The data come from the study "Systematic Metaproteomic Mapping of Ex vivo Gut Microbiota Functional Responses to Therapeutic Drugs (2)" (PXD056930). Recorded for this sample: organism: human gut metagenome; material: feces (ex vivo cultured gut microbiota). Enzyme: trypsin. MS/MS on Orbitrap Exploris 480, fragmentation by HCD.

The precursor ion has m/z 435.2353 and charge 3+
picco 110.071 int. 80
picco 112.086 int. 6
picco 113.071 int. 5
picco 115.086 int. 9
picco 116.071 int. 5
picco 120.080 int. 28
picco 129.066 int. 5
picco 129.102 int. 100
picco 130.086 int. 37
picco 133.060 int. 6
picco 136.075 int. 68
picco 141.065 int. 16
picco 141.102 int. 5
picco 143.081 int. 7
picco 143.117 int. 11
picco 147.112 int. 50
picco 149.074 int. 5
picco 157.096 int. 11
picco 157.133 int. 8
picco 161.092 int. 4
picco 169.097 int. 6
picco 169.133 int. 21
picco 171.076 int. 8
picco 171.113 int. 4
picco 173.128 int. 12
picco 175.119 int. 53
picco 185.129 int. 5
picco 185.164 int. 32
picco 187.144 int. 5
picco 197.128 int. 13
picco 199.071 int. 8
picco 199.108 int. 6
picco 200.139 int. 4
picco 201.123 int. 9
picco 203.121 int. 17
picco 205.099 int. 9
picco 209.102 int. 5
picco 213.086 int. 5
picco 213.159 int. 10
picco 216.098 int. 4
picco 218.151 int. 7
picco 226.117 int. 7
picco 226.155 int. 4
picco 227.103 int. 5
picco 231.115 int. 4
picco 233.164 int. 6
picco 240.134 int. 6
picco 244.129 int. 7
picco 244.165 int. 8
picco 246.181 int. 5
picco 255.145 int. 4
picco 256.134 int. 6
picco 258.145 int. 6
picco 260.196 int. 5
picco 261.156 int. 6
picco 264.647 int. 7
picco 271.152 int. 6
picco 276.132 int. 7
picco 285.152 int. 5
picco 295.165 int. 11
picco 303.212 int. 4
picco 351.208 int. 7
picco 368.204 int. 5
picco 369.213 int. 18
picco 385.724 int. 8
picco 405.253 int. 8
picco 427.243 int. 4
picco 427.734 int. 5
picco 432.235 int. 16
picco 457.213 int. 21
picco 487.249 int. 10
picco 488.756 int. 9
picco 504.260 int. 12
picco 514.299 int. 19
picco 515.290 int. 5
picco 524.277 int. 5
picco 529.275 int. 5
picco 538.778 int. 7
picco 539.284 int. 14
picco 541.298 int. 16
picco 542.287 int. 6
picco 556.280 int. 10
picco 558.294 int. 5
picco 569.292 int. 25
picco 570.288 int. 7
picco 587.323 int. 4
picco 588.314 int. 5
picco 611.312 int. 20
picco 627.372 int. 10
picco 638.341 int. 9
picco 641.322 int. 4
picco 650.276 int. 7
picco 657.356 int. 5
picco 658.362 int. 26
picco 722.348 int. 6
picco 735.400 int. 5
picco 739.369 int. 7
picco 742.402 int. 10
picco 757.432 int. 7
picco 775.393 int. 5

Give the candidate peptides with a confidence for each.
RFQHPVAGTYK 98%

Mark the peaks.
m/z 110.071: imm H
m/z 112.086: imm R-NH3
m/z 120.080: imm F
m/z 129.102: y1-H2O
m/z 130.086: y1-NH3
m/z 136.075: imm Y
m/z 147.112: y1
m/z 285.152: b4++
m/z 368.204: y7++
m/z 427.734: y8-H2O++
m/z 432.235: b3
m/z 488.756: b9-H2O++
m/z 539.284: y5
m/z 541.298: a4
m/z 569.292: b4
m/z 570.288: b10-H2O++
m/z 638.341: y6
m/z 735.400: y7

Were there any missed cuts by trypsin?
1: after R1.

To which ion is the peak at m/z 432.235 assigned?
The annotation at m/z 432.235 is b3, which stands for the first 3 residues (RFQ), charge 1+.